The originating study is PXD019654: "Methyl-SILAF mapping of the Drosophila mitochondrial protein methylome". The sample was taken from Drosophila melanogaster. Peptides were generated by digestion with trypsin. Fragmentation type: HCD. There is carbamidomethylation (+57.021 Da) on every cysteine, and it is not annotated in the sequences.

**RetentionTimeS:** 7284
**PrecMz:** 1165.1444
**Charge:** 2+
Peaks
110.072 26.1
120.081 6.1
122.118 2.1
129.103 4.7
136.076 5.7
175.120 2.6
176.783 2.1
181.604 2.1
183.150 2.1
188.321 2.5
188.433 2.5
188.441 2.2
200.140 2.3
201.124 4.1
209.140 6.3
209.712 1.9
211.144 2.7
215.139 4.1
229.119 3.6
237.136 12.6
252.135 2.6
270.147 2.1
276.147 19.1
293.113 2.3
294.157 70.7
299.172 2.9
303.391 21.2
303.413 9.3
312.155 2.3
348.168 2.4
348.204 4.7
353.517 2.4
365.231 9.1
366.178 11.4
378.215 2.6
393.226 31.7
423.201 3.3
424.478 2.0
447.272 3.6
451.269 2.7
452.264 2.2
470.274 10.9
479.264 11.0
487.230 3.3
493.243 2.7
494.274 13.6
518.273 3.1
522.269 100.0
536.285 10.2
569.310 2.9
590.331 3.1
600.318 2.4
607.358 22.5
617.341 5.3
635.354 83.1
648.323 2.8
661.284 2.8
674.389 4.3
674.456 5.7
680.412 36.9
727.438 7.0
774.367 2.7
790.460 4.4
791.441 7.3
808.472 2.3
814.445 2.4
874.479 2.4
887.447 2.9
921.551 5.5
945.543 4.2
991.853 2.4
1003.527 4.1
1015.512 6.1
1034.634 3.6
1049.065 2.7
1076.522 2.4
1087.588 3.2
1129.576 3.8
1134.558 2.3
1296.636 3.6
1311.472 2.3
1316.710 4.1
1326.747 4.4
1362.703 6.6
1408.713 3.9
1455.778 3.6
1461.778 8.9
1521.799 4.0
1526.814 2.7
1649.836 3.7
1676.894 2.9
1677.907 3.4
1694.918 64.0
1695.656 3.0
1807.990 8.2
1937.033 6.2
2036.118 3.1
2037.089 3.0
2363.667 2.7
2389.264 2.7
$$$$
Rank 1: GVHVEIPAAEYELLQPIHVSK
Reliability: strong
Formula: C107H169N27O31 | Calculated monoisotopic mass: 2328.2478 Da | Source protein: Electron transfer flavoprotein subunit beta (Etfb, Q8MR58) | Neutral mass: 2328.274 Da | Residues the ladder does not order: G1-H3, P7-A8, Y11-E12, P16-I17, H18-K21
Fragment matches:
m/z 110.072: imm. H
m/z 129.103: a2
m/z 136.076: imm. Y
m/z 183.150: internal-IP-CO
m/z 201.124: internal-VE-CO
m/z 209.140: internal-VH-CO
m/z 211.144: internal-IP
m/z 229.119: internal-VE
m/z 237.136: internal-VH
m/z 276.147: b3-H2O
m/z 293.113: internal-EY
m/z 294.157: b3
m/z 348.168: internal-HVE-H2O
m/z 348.204: internal-PIH
m/z 365.231: a4
m/z 366.178: internal-HVE
m/z 393.226: b4
m/z 447.272: internal-PIHV
m/z 452.264: y4-H2O
m/z 470.274: y4
m/z 479.264: internal-HVEI
m/z 494.274: a5
m/z 522.269: b5
m/z 607.358: a6
m/z 617.341: b6-H2O
m/z 635.354: b6
m/z 648.323: b12²⁺
m/z 661.284: internal-PAAEYE
m/z 680.412: y6
m/z 790.460: y7-H2O
m/z 791.441: y7-NH3
m/z 808.472: y7
m/z 874.479: b9
m/z 921.551: y8
m/z 1003.527: b10
m/z 1034.634: y9
m/z 1326.747: y11
m/z 1408.713: b13
m/z 1455.778: y12
m/z 1521.799: b14
m/z 1526.814: y13
m/z 1676.894: y15-H2O
m/z 1677.907: y15-NH3
m/z 1694.918: y15
m/z 1807.990: y16
m/z 1937.033: y17
m/z 2036.118: y18